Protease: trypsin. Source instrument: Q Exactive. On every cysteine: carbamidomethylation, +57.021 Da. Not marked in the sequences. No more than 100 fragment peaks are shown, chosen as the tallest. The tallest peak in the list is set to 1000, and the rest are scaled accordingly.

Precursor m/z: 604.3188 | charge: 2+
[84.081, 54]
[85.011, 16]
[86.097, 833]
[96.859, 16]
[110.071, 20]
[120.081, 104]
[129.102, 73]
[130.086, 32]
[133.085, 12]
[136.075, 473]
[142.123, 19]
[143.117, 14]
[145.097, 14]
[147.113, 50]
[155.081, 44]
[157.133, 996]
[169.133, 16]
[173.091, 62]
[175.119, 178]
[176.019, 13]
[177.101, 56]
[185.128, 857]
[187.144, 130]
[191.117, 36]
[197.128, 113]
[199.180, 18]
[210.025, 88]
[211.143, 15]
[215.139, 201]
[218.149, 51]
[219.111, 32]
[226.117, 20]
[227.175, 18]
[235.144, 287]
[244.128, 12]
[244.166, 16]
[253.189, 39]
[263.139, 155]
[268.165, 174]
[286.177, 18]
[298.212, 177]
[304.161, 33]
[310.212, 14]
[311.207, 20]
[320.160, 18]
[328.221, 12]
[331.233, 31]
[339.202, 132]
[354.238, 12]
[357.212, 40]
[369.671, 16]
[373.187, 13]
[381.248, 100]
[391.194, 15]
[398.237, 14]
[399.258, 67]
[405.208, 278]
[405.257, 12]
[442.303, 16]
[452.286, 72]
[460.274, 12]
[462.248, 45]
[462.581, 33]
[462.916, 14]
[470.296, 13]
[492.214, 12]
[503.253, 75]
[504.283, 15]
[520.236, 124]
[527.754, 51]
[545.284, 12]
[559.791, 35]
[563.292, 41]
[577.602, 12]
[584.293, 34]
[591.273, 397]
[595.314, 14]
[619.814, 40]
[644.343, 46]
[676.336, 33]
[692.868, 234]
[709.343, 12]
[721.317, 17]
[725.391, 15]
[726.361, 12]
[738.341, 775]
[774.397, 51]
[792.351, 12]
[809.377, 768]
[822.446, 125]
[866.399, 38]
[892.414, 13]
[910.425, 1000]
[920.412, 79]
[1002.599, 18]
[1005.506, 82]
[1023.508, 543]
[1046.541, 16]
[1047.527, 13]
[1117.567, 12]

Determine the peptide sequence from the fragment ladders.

Neutral precursor mass: 1206.623 Da, from m/z 604.3188 at charge 2+.

Series: y; read from: C-terminus; start: water plus a proton (19.018):
y1 175.119: +156.101 = R
y2 304.161: +129.042 = E
y3 405.208: +101.047 = T
y4 520.236: +115.028 = D
y5 591.273: +71.037 = A
y6 738.341: +147.068 = F
y7 809.377: +71.036 = A
y8 910.425: +101.048 = T
y9 1023.508: +113.083 = L/I
Beyond the last y ion, up to the whole peptide (MH+): 184.12 = possibly A + L/I

b ladder, starting at 1.007 for a proton, read from the N-terminus:
b2 185.128: +184.121 = possibly A + L/I
b3 298.212: +113.084 = L/I
b4 399.258: +101.046 = T
b5 470.296: +71.038 = A

These singly charged ions give only part of the sequence: <gap 184.121>LTAFADTER. Each L may be isoleucine.

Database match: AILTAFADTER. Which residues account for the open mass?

184.121 Da is AI, whose residues add up to 184.121.
Peptide mass: 1206.624 Da (calculated).

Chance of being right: 99%
Fragment assignments: 86.097 L/I immonium; 120.081 F immonium; 145.097 int. TA-28; 155.081 int. TA-18; 157.133 a2; 173.091 int. TA; 175.119 y1; 185.128 b2; 187.144 int. LT-28; 191.117 int. AF-28; 197.128 int. LT-18; 199.180 int. IL-28; 215.139 int. LT; 219.111 int. AF; 227.175 int. IL; 268.165 int. LTA-18; 286.177 int. LTA; 298.212 b3; 304.161 y2; 310.212 int. ILT-18; 320.160 int. TAF; 328.221 int. ILT; 369.671 y6(2+); 381.248 b4-18; 391.194 int. TAFA; 399.258 b4; 405.208 y3; 442.303 a5; 452.286 b5-18; 470.296 b5; 503.253 y9-18(2+); 520.236 y4; 559.791 y10-18(2+); 591.273 y5; 595.314 prec-18(2+); 721.317 y6-17; 738.341 y6; 792.351 y7-17; 809.377 y7; 892.414 y8-18; 910.425 y8; 1005.506 y9-18; 1023.508 y9
Probable second peptide in the scan: VYYPGLASHPQHELAK, charge 3, m/z 603.98; its peaks: 147.113 y1; 218.149 y2; 263.139 b2; 331.233 y3; 460.274 y4; 725.391 y6; 822.446 y7; 1046.541 y9; 1117.567 y10